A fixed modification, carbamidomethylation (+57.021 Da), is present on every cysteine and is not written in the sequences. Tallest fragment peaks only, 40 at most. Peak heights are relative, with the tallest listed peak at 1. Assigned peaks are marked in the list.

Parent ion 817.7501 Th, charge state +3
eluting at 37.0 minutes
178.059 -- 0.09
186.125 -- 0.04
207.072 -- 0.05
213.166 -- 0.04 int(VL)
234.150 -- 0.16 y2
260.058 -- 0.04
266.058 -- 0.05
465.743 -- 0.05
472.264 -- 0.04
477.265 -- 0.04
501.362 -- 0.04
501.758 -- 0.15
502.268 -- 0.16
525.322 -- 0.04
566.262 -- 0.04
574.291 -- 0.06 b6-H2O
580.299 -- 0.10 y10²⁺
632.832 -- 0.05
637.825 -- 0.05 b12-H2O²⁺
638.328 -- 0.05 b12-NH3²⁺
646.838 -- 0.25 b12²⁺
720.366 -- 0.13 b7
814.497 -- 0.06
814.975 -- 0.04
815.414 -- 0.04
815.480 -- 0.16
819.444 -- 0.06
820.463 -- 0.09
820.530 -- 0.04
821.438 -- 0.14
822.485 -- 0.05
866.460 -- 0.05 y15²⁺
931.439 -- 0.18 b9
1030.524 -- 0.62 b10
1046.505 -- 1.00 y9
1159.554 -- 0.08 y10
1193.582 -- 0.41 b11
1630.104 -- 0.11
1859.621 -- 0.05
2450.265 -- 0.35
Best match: TPGQAHQPNVYVLPPSRDEMSK - 0.90
Elemental formula: C106H167N31O34S; Calculated mass: 2450.2012 Da; Error: +11.1 ppm; Bond coverage: 7 of 21; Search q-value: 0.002; Neutral mass: 2450.228 Da

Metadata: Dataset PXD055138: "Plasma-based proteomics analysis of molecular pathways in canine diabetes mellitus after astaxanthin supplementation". The sample material stems from Canis lupus familiaris. Recorded for this sample: material: blood plasma (pooled within group); health: diabetes mellitus; time: day 0; method: nano-LC C18, positive mode, Q-TOF compact, label-free. Digestion enzyme: trypsin.